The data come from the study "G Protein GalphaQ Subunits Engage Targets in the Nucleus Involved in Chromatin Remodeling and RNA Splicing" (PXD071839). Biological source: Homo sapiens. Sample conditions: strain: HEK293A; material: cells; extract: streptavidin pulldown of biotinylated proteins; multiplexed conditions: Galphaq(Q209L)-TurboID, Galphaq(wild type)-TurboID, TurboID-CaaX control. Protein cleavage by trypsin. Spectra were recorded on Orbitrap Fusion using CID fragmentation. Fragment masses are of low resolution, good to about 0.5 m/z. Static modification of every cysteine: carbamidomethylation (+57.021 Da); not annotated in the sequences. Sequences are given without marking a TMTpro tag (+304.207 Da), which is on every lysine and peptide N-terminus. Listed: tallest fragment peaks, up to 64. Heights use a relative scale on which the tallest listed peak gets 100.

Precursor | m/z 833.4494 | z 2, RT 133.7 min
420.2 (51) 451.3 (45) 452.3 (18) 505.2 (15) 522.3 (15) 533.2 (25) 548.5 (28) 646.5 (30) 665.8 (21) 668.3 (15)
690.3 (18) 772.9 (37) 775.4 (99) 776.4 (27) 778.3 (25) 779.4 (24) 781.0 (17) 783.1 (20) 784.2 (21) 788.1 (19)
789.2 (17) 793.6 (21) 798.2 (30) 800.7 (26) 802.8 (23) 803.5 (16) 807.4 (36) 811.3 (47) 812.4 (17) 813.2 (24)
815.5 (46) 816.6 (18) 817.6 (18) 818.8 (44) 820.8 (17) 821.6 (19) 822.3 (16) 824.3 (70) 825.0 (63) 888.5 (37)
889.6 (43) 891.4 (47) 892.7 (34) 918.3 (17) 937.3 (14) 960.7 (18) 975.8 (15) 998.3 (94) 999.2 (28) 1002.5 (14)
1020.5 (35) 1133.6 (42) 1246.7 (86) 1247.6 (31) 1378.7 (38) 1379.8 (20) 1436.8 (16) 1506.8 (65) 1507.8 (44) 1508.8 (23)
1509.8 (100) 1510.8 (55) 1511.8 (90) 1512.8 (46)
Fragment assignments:
y6: 778.3
y7: 891.4
y8: 1020.5
y9: 1133.6
y10: 1246.7
b1: 420.2
b2: 533.2
b3: 646.5
b4: 775.4
b5: 888.5
b9: 1378.7
y8-H2O: 1002.5
p-H2O++: 824.3
b4 iso1: 776.4
y10 iso1: 1247.6
b9 iso1: 1379.8
Hits:
#1 DLLELSCNELR, very strong, 99%
Modified residues: only the fixed ones
Molecular formula: C64[13C]7H121N17[15N]2O24S
Precursor mass error: +6.9 ppm
Matched intensity: 31%
Bonds covered: 6 of 10
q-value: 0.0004
Organism: Homo sapiens
Precursor neutral mass: 1664.884 Da
Residues whose order the peaks leave open: S6-E9, L10-R11